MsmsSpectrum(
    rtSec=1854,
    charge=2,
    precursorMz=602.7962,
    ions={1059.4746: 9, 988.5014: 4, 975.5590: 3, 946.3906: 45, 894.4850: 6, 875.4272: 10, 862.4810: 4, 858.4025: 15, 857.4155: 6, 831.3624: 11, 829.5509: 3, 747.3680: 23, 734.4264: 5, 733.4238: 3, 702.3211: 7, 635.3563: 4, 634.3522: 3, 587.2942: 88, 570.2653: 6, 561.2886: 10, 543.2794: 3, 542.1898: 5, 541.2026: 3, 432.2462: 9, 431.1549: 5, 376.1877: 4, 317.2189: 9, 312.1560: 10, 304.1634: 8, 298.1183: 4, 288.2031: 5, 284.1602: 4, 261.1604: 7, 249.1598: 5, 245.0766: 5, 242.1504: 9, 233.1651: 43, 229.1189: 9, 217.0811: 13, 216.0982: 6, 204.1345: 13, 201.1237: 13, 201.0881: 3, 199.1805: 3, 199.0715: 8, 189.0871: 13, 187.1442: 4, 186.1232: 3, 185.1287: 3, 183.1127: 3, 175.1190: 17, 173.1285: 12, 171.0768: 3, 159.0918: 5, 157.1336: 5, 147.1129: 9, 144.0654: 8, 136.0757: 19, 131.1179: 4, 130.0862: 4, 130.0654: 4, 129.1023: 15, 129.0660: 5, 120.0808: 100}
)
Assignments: 129.1023 [y1-H2O+] | 130.0862 [y1-NH3+] | 147.1129 [y1+] | 159.0918 [immonium W] | 186.1232 [y2-H2O+] | 189.0871 [a2+] | 199.0715 [b2-H2O+] | 204.1345 [y2+] | 217.0811 [b2+] | 312.1560 [b3-H2O+] | 317.2189 [y3+] | 431.1549 [internal-WED] | 432.2462 [y4+] | 543.2794 [y5-H2O+] | 561.2886 [y5+] | 747.3680 [y6+] | 857.4155 [y7-H2O+] | 858.4025 [y7-NH3+] | 875.4272 [y7+]
ID: DTIQWEDLGK (99%)
Modifications: none
Molecular formula: C53H81N13O19
Calculated monoisotopic mass: 1203.5772 Da
Matched intensity: 26%
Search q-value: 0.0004
Protein match: Cytochrome P450, family 4, subfamily B, polypeptide 7 (CYP4A22, A0A8V0ZTD0)
Species: Gallus gallus
Order taken from the database: D1-T2
Further peaks fit a co-eluting peptide: FLDEDPWER, charge 2, m/z 603.78; its peaks: 175.1190 [y1+] | 261.1604 [b2+] | 304.1634 [y2+] | 376.1877 [b3+] | 587.2942 [y4+] | 702.3211 [y5+] | 831.3624 [y6+] | 946.3906 [y7+] | 1059.4746 [y8+]

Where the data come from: Species sampled: Gallus gallus. The study asks how gut bacteria of laying hens use myo-inositol, using anaerobic enrichment cultures from ileal and caecal digesta of three hens grown in minimal medium without myo-inositol, with unlabelled myo-inositol or with 13C-labelled myo-inositol. Cultures were sampled over a 36 h time course for metaproteomics with protein stable-isotope probing and 13C-NMR metabolomics. Culture cell pellets washed in PBS, lysed in SDS buffer, SDS-PAGE with in-gel trypsin digestion, C18 stage-tip cleanup; label-free LC-MS/MS on Orbitrap; protein-SIP analysis with Sipros4. Recorded for this sample: material: enrichment culture cell pellet from caecal digesta; treatment: 13C-labelled myo-inositol, 1 mM; dose: 1 mM; time: 8 hour incubation; medium: anaerobic minimal medium, 39 °C. Enzymatic digestion was performed using trypsin. Fragmentation was carried out by HCD, with Q Exactive HF as the instrument.